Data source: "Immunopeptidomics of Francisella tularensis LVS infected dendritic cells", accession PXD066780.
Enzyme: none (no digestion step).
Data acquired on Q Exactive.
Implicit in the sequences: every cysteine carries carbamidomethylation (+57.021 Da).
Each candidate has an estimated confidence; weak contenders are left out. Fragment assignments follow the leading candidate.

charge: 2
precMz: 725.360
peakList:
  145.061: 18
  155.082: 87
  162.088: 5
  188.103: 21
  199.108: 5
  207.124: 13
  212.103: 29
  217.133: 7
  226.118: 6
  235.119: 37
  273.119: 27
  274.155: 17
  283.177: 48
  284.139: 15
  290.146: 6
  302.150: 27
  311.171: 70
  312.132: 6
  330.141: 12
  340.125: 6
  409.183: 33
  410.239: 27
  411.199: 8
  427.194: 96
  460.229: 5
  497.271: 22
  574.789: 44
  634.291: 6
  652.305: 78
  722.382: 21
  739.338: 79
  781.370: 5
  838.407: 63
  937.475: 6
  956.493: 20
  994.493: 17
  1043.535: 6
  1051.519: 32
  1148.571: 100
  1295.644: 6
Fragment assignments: 330.14 [y3]; 427.19 [y4]; 652.31 [y6]; 739.34 [y7]; 838.41 [y8]; 937.48 [y9]; 994.49 [y10]; 1051.52 [y11]; 1148.57 [y12]; 574.79 [y12++]; 1295.64 [y13]; 155.08 [b2]; 302.15 [b3]; 312.13 [y3-H2O]; 409.18 [y4-H2O]; 634.29 [y6-H2O]; 284.14 [b3-H2O]; 274.16 [a3]; 207.12 [internal PH-CO]; 212.10 [internal PGG]; 226.12 [internal PQ]; 235.12 [internal PH]; 311.17 [internal PGGV]; 410.24 [internal PGGVV]; 460.23 [internal PQPH]; 497.27 [internal PGGVVS]
What it could be: {"GPFPGGVVSPQPHSS": "99%"}
Modifications: none; Explained intensity: 82%; Backbone bonds with an ion: 10 of 14; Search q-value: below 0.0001; Precursor neutral mass: 1448.705 Da; Order not shown by the fragments: G1-P2, P10-Q11, H13-S15